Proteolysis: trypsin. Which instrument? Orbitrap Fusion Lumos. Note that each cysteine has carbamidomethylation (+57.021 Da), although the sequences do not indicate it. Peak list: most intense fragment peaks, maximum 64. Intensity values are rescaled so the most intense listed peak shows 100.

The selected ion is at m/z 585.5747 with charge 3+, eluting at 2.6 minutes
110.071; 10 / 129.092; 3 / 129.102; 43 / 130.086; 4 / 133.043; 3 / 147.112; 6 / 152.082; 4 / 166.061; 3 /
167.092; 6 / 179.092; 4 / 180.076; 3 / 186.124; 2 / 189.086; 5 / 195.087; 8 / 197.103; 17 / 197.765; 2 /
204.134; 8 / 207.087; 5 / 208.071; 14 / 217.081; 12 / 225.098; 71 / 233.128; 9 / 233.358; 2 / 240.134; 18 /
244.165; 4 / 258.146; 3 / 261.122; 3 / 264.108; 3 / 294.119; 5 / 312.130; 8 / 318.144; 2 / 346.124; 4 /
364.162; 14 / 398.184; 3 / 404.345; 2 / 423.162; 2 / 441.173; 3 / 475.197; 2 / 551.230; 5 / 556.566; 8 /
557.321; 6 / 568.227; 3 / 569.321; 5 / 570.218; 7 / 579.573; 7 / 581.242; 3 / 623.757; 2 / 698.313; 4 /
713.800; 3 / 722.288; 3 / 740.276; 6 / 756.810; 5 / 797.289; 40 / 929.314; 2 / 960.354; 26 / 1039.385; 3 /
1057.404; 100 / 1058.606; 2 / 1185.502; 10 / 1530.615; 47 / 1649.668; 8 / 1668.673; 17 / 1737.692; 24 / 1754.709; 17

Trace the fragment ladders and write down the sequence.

In neutral form, the 3+ precursor at m/z 585.5747 has a mass of 1753.702 Da.

Stepping through the y ions from the C-terminus, beginning from water plus a proton (19.018):
y1 147.112: +128.094 = K
y2 204.134: +57.022 = G
y3 364.162: +160.028 = C(+57.02)
y? 740.276: +376.114 = a gap, not read here
y? 797.289: +57.013 = G
y? 960.354: +163.065 = Y
y? 1057.404: +97.050 = P
y? 1185.502: +128.098 = K
y? 1530.615: +345.113 = a gap, not read here
From the end of the y ladder to the whole peptide (MH+): 224.09 = maybe H + S; order not shown

For the b series, read from the N-terminus and start from a proton (1.007):
b2 225.098: +224.091 = maybe H + S; order not shown
b3 312.130: +87.032 = S
b4 441.173: +129.043 = E
b5 570.218: +129.045 = E
b6 698.313: +128.095 = K

The steps fix {224.091}SEEKPYG{376.114}CGK, where a mass stands for residues that they leave open.

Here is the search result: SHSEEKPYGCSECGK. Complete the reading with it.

224.091: SH, 224.091 by calculation
376.114: C[+57.0215]SE, 376.105 by calculation
Peptide mass: 1753.704 Da (calculated).

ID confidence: 99%
Marked peaks: y(1) 147.112, y(2) 204.134, y(3) 364.162, y(6) 740.276, y(7) 797.289, y(8) 960.354, y(9) 1057.404, y(10) 1185.502, y(12)++ 722.288, y(13) 1530.615, y(14)+++ 556.566, b(2) 225.098, b(3) 312.130, b(4) 441.173, b(5) 570.218, b(6) 698.313, b(7)++ 398.184, y(1)-H2O 129.102, y(1)-NH3 130.086, y(2)-H2O 186.124, y(4)-H2O 475.197, y(9)-H2O 1039.385, y(13)-H2O++ 756.810, y(14)-H2O 1649.668, b(2)-H2O 207.087, b(3)-H2O 294.119, b(4)-H2O 423.162, a(2) 197.103, prec-H2O+++ 579.573, prec 1754.709, SE-CO internal 189.086, SE internal 217.081, PY-CO internal 233.128, EK-H2O internal 240.134, EK internal 258.146, PY internal 261.122, PYG internal 318.144, SEE internal 346.124, imm(H) 110.071, imm(C(cam)) 133.043